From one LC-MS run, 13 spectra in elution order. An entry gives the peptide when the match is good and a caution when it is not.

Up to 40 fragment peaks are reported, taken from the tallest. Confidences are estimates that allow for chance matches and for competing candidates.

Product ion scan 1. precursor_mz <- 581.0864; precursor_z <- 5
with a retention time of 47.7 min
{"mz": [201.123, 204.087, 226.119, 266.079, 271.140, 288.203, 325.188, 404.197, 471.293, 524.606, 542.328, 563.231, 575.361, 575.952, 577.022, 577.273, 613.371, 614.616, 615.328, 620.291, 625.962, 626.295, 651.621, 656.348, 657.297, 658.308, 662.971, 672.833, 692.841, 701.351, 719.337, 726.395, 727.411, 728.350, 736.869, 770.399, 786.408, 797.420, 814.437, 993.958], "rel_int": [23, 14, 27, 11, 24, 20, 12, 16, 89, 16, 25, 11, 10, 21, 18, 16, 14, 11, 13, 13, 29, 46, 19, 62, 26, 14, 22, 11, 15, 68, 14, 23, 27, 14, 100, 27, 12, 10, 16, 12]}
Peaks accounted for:
internal PQV 325.188
y4 471.293
y5 542.328
p-NH3^5 577.273
y6 613.371
b17+++ 620.291
b5 658.308
b18+++ 662.971
y7 727.411
y8-NH3 797.420
y8 814.437
b18++ 993.958
Proposed peptide: ERDEKPTDSSDKPTTNGQVSNAAPQVK via the M+2 peak, probability 0.85; else ERDEKPTDSSDKPTTN[Deamidated]GQVSNAAPQVK via the M+1 peak, probability 0.05
Deamidation and a 13C precursor both add about 1 Da.
Formula: C118H195N37O48
Explained intensity: 28%
Measured neutral mass: 2900.396 Da (M+2 peak)

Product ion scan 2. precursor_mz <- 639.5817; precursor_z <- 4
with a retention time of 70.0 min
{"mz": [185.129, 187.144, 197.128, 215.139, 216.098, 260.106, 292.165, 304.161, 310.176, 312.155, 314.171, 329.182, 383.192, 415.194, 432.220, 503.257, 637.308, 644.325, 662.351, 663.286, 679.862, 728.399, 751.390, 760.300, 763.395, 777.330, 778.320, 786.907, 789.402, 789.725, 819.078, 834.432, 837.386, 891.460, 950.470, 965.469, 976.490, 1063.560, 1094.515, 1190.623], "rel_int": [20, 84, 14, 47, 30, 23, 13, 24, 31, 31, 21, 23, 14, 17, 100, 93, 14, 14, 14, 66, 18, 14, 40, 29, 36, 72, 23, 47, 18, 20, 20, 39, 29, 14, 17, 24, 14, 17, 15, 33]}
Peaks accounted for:
y2-H2O 292.165
y2 310.176
y6 728.399
b14++ 763.395
y7 891.460
b9-NH3 976.490
Proposed peptide: VAQSDKHQVLFTGNHYTFAVYK via the M+2 peak, probability 0.60
Measured neutral mass: 2554.298 Da (M+2 peak)

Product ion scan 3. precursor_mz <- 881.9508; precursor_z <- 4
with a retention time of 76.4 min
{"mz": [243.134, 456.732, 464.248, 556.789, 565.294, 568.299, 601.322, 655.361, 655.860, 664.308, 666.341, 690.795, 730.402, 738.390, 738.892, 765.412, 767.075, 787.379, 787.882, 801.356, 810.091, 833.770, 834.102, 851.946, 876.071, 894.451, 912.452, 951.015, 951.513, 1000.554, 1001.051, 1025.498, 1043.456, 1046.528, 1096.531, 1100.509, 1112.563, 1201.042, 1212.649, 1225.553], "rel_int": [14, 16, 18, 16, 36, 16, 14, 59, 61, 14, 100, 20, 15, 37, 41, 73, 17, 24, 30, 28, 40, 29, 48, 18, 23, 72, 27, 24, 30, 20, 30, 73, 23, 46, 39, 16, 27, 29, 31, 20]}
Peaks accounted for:
b9++ 456.732
y4 464.248
b11++ 556.789
y5 565.294
b16+++ 568.299
b17+++ 601.322
y6 666.341
y7 765.412
b23+++ 767.075
b24+++ 810.091
b25+++ 833.770
b25+++ 13C 834.102
b16++ 851.946
y8 894.451
b9 912.452
b18++ 951.015
b18++ 13C 951.513
b19++ 1000.554
b19++ 13C 1001.051
y9 1025.498
y10 1096.531
b11 1112.563
Proposed peptide: TDRPVNSAALSPIKDHVVVGGGQEAMEVTTTSTR via the M+1 peak, probability 0.90
Formula: C147H247N45O53S
Explained intensity: 60%
Measured neutral mass: 3523.774 Da (M+1 peak)

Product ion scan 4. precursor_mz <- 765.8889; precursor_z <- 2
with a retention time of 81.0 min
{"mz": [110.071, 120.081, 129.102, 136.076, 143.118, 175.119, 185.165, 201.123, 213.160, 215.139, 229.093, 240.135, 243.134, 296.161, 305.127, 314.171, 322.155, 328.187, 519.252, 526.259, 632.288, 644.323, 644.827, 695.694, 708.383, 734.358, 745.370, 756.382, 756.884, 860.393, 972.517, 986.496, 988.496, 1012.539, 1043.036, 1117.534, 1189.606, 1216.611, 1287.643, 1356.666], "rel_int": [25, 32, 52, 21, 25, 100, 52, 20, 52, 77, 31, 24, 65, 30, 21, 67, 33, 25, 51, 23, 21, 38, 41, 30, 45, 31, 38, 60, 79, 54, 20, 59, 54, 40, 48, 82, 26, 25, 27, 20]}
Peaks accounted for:
immonium Y 136.076
y1 175.119
a2 215.139
b2 243.134
b3-H2O 296.161
b3 314.171
y4 632.288
y10++ 644.323
y10++ 13C 644.827
y5 745.370
p-H2O++ 756.382
p-NH3++ 756.884
y6 860.393
y7 988.496
y8 1117.534
y9 1216.611
y10 1287.643
Proposed peptide: ELAVEKDIYMYR via the M+1 peak, probability 0.99
Formula: C69H108N16O21S
Explained intensity: 53%
Measured neutral mass: 1529.763 Da (M+1 peak)

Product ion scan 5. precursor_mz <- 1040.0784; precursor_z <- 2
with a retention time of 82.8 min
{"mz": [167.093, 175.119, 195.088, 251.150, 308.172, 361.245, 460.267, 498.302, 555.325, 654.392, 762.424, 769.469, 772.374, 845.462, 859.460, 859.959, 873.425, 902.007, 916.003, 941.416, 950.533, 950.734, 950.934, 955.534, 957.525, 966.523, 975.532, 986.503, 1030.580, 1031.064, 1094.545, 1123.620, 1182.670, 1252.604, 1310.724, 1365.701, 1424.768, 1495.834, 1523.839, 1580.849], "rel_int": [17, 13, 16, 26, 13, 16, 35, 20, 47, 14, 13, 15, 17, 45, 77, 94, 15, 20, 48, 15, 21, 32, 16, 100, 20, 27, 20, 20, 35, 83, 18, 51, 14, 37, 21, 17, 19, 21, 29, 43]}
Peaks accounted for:
internal GH-CO 167.093
internal GH 195.088
internal HI 251.150
internal GHI 308.172
y3 361.245
b4 460.267
y4 498.302
y5 555.325
y6 654.392
b15++ 762.424
b7 769.469
b17++ 859.460
b17++ 13C 859.959
b18++ 916.003
b9 955.534
b19-H2O++ 957.525
b19++ 966.523
p-H2O++ 1030.580
p-NH3++ 1031.064
y11 1123.620
b12 1182.670
b13 1310.724
b14 1424.768
a15 1495.834
b15 1523.839
b16 1580.849
Proposed peptide: RFGVPVLADGGIQNVGHITK via the M+1 peak, probability 0.99
Formula: C93H152N28O26
Explained intensity: 75%
Measured neutral mass: 2078.142 Da (M+1 peak)

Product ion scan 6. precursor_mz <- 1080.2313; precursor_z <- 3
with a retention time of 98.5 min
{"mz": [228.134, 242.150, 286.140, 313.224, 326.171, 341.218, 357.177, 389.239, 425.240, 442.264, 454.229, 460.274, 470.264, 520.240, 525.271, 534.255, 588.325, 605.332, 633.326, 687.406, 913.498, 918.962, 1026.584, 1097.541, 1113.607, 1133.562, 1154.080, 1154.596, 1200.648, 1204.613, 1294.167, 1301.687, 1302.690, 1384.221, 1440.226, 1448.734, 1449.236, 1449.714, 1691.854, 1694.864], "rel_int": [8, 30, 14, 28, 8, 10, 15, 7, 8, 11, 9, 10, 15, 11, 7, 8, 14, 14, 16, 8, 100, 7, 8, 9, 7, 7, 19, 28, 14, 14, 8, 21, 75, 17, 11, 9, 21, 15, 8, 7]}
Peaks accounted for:
internal VQ 228.134
b3 242.150
internal GVE 286.140
a4 313.224
internal PEV 326.171
b4 341.218
internal EVQ 357.177
y3 389.239
y4-H2O 442.264
internal PEVQ 454.229
y4 460.274
b5 470.264
internal PEVQA 525.271
y5 588.325
a6 605.332
b6 633.326
y6 687.406
y8 913.498
b16++ 918.962
y9 1026.584
b20-NH3++ 1097.541
y10 1113.607
y20++ 1154.080
y11 1200.648
y21++ 1204.613
y23-NH3++ 1294.167
y12 1301.687
y23++ 1302.690
y24++ 1384.221
y25-NH3++ 1440.226
y25++ 1448.734
y25++ 13C 1449.236
y15 1694.864
Proposed peptide: LAGVEYPVTPIHHQYMVTSSIPEVQALEK via the M+2 peak, probability 0.99
Formula: C147H230N36O44S
Explained intensity: 87%
Measured neutral mass: 3237.672 Da (M+2 peak)

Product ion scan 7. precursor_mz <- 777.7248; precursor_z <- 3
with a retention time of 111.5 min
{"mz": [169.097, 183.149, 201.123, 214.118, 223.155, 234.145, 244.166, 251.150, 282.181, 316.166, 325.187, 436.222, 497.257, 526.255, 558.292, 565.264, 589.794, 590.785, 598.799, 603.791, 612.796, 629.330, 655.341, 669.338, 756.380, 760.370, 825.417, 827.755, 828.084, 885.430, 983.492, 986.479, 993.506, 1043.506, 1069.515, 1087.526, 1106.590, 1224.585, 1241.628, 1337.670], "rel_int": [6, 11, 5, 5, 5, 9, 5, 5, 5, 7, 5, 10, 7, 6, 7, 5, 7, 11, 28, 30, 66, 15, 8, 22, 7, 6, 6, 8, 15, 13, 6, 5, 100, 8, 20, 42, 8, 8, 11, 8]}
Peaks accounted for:
internal QPV 325.187
y4 436.222
y5 565.264
b10-NH3++ 612.796
y7-NH3 760.370
b19-H2O++ 1069.515
b10-NH3 1224.585
b10 1241.628
Proposed peptide: TIKFTFEWSTSQPVLESSSR via the M+1 peak, probability 0.50; else TIKFTFEWSTSQ[Deamidated]PVLESSSR, probability 0.05
Deamidation and a 13C precursor both add about 1 Da.
Measured neutral mass: 2330.153 Da (M+1 peak)

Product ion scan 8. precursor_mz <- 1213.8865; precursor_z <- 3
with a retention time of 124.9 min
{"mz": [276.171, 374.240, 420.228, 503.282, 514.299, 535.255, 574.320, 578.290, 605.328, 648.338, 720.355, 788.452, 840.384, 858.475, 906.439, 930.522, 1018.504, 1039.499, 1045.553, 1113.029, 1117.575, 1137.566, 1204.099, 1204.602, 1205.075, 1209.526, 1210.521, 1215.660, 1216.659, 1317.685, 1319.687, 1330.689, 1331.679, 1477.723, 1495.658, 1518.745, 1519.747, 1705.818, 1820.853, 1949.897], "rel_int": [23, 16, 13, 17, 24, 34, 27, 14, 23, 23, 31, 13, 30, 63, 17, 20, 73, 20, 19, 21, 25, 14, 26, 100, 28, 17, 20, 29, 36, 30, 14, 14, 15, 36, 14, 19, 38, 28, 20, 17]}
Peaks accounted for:
y3 420.228
y4 535.255
internal PETHL 578.290
y5 648.338
b7 840.384
y7 858.475
y8 1018.504
y9 1117.575
b10 1137.566
y10 1204.602
y11 1317.685
y12 1477.723
b26++ 1495.658
Proposed peptide: FDPETHLPTVTDDC[Carbamidomethyl]TGC[Carbamidomethyl]TLC[Carbamidomethyl]LSVC[Carbamidomethyl]PIIDC[Carbamidomethyl]IK via the M+2 peak, probability 0.90
Formula: C153H245N39O53S5
Explained intensity: 44%
Measured neutral mass: 3638.638 Da (M+2 peak)

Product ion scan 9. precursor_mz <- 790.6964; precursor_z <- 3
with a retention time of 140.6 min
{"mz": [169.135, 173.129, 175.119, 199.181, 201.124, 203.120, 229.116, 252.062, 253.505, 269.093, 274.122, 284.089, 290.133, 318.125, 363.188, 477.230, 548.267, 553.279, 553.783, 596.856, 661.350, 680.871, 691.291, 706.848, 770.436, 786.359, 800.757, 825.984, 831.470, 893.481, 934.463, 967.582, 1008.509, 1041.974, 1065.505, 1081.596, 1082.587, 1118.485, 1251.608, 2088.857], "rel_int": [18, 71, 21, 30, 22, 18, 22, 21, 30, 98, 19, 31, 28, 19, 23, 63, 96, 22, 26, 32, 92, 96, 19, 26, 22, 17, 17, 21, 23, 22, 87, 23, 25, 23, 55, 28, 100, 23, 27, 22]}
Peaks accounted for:
a2 290.133
b2 318.125
y3 363.188
y4 477.230
y5 548.267
y6 661.350
b6 691.291
b7-H2O 786.359
y8 934.463
y9 1065.505
b10 1118.485
Proposed peptide: MWTTNGIQADWMC[Carbamidomethyl]LLANTDK via the M+1 peak, probability 0.90
Formula: C102H157N27O32S3
Explained intensity: 35%
Measured neutral mass: 2369.067 Da (M+1 peak)

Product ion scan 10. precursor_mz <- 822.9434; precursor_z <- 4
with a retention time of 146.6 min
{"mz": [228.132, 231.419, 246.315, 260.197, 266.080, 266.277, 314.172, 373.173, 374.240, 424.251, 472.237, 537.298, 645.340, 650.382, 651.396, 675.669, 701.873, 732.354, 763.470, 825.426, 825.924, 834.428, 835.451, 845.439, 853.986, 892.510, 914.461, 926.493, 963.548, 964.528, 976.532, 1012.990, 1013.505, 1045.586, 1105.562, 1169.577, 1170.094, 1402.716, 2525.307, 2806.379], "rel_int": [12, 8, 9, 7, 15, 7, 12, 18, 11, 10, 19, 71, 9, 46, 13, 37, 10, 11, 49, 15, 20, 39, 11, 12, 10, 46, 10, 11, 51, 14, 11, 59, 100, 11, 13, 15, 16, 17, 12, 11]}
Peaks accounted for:
y2 260.197
internal LAE 314.172
y3 374.240
internal PGVGL 424.251
y4 537.298
y5 650.382
y6 763.470
y7 892.510
y8 963.548
Proposed peptide: SVPGVGLISPPPHHDIYSIEDLAELIYNLK via the M+2 peak, probability 0.60
Measured neutral mass: 3287.744 Da (M+2 peak)

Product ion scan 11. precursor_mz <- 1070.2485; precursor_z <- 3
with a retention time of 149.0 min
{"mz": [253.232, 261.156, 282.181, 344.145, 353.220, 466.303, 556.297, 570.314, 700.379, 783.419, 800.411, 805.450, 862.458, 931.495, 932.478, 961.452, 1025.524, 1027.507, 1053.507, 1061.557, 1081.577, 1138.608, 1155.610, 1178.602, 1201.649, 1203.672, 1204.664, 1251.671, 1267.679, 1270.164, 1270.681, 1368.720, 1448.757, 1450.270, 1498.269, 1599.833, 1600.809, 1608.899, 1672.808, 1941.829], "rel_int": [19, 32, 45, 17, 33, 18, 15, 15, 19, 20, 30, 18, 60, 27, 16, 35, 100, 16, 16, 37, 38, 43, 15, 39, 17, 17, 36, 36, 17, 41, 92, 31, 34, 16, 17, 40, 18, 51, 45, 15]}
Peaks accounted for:
y2 261.156
internal VED 344.145
b5 556.297
b7 800.411
y7 805.450
y8 862.458
y9 1025.524
y19-NH3++ 1081.577
y10 1138.608
y21++ 1204.664
y11 1251.671
y22++ 1270.164
y25++ 1448.757
y26++ 1498.269
b14 1599.833
y14 1608.899
Proposed peptide: VLVEDIMTQAEEKLPIFILYGSTIKDNK via the M+1 peak, probability 0.90
Formula: C146H239N33O45S
Explained intensity: 49%
Measured neutral mass: 3207.724 Da (M+1 peak)

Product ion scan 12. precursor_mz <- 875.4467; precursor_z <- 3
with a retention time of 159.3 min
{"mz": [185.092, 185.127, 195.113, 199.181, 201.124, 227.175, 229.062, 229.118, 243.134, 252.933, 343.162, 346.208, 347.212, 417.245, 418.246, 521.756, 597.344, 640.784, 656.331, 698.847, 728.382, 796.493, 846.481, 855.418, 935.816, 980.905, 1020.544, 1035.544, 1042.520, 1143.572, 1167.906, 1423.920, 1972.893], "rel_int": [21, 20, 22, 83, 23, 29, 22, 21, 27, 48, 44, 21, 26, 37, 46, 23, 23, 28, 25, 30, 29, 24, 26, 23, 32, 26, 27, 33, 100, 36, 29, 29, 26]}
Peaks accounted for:
a2 199.181
b2 227.175
y10++ 521.756
y6-H2O 597.344
b7 796.493
y10 1042.520
y11 1143.572
Proposed peptide: IIEVLEVLC[Carbamidomethyl]TYFTPSQDNSGLPK via the M+1 peak, probability 0.60
Measured neutral mass: 2623.318 Da (M+1 peak)

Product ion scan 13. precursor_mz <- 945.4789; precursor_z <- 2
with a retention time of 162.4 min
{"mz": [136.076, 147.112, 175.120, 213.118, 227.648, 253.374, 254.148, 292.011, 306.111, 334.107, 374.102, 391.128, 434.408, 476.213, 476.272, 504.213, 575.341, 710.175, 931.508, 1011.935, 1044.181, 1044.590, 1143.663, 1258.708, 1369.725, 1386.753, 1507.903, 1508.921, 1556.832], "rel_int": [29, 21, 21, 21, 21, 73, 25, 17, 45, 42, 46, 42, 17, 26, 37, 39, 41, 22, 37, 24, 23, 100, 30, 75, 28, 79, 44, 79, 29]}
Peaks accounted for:
y1 147.112
a2 306.111
b2 334.107
b3 391.128
y4 476.272
b4 504.213
y5 575.341
y8 931.508
y9 1044.590
y10 1143.663
y11 1258.708
y12-NH3 1369.725
y12 1386.753
Proposed peptide: [Carbamidomethyl]-M[Oxidation]EGLQDVIQDIVSEIK, probability 0.65; else M[Oxidation]E[Carbamidomethyl]GLQDVIQDIVSEIK, probability 0.10
The peaks do not settle the modification site.
Measured neutral mass: 1888.943 Da

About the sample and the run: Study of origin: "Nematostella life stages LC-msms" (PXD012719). organism=Nematostella vectensis. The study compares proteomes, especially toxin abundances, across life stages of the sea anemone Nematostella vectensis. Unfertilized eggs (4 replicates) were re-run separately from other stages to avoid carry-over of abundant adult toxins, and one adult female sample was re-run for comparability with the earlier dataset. Digestion: trypsin. Setup: Q Exactive, HCD.